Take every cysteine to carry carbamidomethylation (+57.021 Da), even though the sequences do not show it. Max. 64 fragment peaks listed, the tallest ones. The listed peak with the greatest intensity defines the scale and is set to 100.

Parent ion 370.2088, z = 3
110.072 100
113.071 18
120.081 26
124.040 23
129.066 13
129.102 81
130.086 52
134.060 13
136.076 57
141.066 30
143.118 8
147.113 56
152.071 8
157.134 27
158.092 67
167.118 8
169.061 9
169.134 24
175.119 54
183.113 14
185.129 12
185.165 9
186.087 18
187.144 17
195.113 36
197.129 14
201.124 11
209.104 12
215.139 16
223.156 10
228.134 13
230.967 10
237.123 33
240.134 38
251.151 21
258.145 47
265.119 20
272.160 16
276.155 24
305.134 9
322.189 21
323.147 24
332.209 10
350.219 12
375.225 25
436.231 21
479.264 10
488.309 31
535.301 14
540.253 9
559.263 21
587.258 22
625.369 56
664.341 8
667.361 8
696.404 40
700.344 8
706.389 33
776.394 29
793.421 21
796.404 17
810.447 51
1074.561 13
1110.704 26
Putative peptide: NALNAHLVEK
Confidence in the match: 99%
Modified residues: none | Elemental formula: C48H81N15O15 | Monoisotopic mass: 1107.6037 Da | Precursor error: +0.8 ppm | Bond coverage: 8 of 9 | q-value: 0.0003 | Protein: Small ribosomal subunit protein uS2m (LOC118281913, A0A2H1W163) | Measured neutral mass: 1107.605 Da
What each peak is:
110.072,Imm-H
129.102,y1-H2O
158.092,a2
147.113,y1
625.369,y5
130.086,y1-NH3
810.447,y7
258.145,y2-H2O
696.404,y6
488.309,y4
375.225,y3
323.147,int(NAH)
276.155,y2
322.189,int(AHL)
793.421,y7-NH3
436.231,int(LNAH)
186.087,b2
350.219,int(HLV)
479.264,int(HLVE)
169.061,b2-NH3

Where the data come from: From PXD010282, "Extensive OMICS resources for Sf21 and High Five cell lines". Organisms in this study: Spodoptera frugiperda and Trichoplusia ni. Experimental condition: strain: Sf21; material: cells; extract: tryptic peptides, high pH reversed-phase prefractionated; method: MaxQuant Andromeda peak list, HCD FTMS. Digestion protease: trypsin. Processing: isotope clusters collapsed and converted to charge 1; other peaks left as measured.